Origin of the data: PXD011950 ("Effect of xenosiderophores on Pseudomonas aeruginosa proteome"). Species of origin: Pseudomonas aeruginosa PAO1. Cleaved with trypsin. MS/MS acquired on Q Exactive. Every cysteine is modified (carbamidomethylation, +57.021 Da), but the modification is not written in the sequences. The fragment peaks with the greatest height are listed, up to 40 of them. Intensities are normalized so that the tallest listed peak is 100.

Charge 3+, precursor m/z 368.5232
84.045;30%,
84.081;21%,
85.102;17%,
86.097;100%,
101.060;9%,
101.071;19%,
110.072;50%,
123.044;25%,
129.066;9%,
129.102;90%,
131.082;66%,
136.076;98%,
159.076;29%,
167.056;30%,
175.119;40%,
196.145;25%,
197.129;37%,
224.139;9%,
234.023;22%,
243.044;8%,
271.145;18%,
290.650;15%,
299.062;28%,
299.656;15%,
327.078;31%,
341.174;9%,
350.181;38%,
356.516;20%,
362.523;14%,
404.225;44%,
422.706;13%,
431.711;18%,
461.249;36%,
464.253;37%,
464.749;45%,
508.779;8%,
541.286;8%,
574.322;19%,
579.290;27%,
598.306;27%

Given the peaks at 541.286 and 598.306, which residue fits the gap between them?
Gap of 57.020 observed, consistent with residue mass 57.021 for glycine (G).

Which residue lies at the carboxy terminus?
Arginine, R.

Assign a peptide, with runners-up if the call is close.
QLYTGHTQR
Confidence: high, 99%

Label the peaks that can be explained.
y1 +R (175.12), y3 +TQ (404.23), y4 +H (541.29), y4²⁺ (271.15), y5 +G (598.31), y5²⁺ (299.66), y6²⁺ +T (350.18), y7²⁺ +Y (431.71), y5-H2O²⁺ (290.65), y6-H2O²⁺ (341.17), y7-H2O²⁺ (422.71), b2-H2O (224.14), a1 (101.07), precursor-H2O³⁺ (362.52), int(TG-CO) (131.08), int(TG) (159.08), Q-NH3 immonium (84.05), L/I immonium (86.10), H immonium (110.07), Y immonium (136.08)